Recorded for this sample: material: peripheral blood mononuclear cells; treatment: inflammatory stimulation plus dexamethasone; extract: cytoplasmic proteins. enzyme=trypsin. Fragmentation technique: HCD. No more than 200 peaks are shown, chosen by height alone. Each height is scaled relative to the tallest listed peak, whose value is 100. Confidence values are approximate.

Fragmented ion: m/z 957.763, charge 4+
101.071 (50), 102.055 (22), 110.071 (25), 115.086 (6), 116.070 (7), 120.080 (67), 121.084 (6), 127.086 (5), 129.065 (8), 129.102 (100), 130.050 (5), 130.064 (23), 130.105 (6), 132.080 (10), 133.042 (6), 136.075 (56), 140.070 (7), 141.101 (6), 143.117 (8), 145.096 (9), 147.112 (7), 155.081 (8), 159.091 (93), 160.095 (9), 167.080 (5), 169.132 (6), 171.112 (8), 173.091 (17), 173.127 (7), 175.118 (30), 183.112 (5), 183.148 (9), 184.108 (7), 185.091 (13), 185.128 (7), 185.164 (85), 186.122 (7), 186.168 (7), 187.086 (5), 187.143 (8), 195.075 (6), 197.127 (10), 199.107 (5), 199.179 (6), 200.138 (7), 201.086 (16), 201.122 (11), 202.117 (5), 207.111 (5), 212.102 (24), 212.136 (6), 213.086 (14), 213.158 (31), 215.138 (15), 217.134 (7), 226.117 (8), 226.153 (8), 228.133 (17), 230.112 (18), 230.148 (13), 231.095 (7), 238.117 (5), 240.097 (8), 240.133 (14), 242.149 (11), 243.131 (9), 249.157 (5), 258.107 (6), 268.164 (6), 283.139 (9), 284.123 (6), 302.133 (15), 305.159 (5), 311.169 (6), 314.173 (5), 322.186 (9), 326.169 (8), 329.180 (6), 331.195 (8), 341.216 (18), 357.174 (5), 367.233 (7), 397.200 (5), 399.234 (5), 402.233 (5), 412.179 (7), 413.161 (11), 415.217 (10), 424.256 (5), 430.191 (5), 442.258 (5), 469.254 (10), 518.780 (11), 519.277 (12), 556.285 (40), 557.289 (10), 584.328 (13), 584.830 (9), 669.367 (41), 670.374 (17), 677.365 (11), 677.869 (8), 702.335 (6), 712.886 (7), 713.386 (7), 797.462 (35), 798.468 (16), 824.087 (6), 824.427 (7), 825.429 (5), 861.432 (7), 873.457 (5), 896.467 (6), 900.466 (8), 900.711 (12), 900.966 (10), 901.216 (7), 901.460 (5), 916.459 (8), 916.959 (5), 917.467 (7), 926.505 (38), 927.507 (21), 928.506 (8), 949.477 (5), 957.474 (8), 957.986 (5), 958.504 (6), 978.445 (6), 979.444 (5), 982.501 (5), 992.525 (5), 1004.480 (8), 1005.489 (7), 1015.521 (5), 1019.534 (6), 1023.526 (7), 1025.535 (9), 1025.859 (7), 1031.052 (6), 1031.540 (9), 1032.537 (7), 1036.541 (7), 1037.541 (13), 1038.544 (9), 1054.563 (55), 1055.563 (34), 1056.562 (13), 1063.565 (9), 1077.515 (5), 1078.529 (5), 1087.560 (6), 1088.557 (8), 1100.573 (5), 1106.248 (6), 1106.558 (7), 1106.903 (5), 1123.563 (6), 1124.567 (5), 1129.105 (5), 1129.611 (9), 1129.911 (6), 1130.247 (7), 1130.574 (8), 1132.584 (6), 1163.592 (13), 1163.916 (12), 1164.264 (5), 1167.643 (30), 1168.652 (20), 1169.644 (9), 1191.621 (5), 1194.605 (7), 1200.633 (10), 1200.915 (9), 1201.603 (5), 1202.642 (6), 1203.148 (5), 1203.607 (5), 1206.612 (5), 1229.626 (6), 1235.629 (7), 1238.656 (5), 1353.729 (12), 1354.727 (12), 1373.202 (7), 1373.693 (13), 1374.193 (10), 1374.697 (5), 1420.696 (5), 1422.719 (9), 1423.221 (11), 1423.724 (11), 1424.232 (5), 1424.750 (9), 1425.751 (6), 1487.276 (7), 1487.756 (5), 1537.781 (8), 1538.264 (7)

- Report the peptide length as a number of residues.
  Its length is 32 residues.

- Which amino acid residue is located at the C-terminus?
  Arginine, i.e. R.

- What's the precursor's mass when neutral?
  Computed: 3827.023 Da. Method: (m/z − 1.00728) × 4.

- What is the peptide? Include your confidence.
  1) LVQTAELTKVFEIRTTDDLTEAWLQEKLSFFR, 99%

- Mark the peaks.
  imm(Q): 101.071
imm(E): 102.055
imm(F): 120.080
imm(F) isotope: 121.084
int(TA-CO): 145.096
int(TA-H2O): 155.081
imm(W): 159.091
imm(W) isotope: 160.095
int(TA): 173.091
int(LS-CO): 173.127
y1: 175.118
int(LS-H2O): 183.112
a2: 185.164
a2 isotope: 186.168
int(LT-CO): 187.143
int(LT-H2O): 197.127
int(VQ-CO): 200.138
int(AE): 201.086
int(LS): 201.122
int(QT-CO): 202.117
int(QT-H2O): 212.102
int(TE-H2O): 213.086
b2: 213.158
int(LT): 215.138
int(VQ): 228.133
int(QT): 230.112
int(TK): 230.148
int(TE): 231.095
int(QE-H2O): 240.097
int(LQ): 242.149
int(EL): 243.131
int(QE): 258.107
int(TAE-H2O): 284.123
int(TAE): 302.133
y2-NH3: 305.159
int(VQT-H2O): 311.169
y2: 322.186
int(VQT): 329.180
b3: 341.216
y6^2: 399.234
int(TAEL): 415.217
b4-H2O: 424.256
int(QTAE): 430.191
b4: 442.258
y3: 469.254
y8-H2O^2: 518.780
y8-NH3^2: 519.277
y4: 556.285
y4 isotope: 557.289
y9^2: 584.328
y9^2 isotope: 584.830
y5: 669.367
y5 isotope: 670.374
y10^2: 677.365
y10^2 isotope: 677.869
y11^2: 712.886
y11^2 isotope: 713.386
y6: 797.462
y6 isotope: 798.468
y7: 926.505
y7 isotope: 927.507
y7 2nd isotope: 928.506
b18^2: 1031.052
y8-H2O: 1036.541
y8-NH3: 1037.541
y8-NH3 isotope: 1038.544
y8: 1054.563
y8 isotope: 1055.563
y8 2nd isotope: 1056.562
b20-H2O^2: 1129.105
b20-H2O^2 isotope: 1129.611
y9: 1167.643
y9 isotope: 1168.652
b21^2: 1202.642
b21^2 isotope: 1203.148
b22-NH3^2: 1229.626
y10: 1353.729
y10 isotope: 1354.727
y22^2: 1373.202
y22^2 isotope: 1373.693
y22^2 2nd isotope: 1374.193
y22^2 3rd isotope: 1374.697
y23^2: 1422.719
y23^2 isotope: 1423.221
y23^2 2nd isotope: 1423.724
y23^2 3rd isotope: 1424.232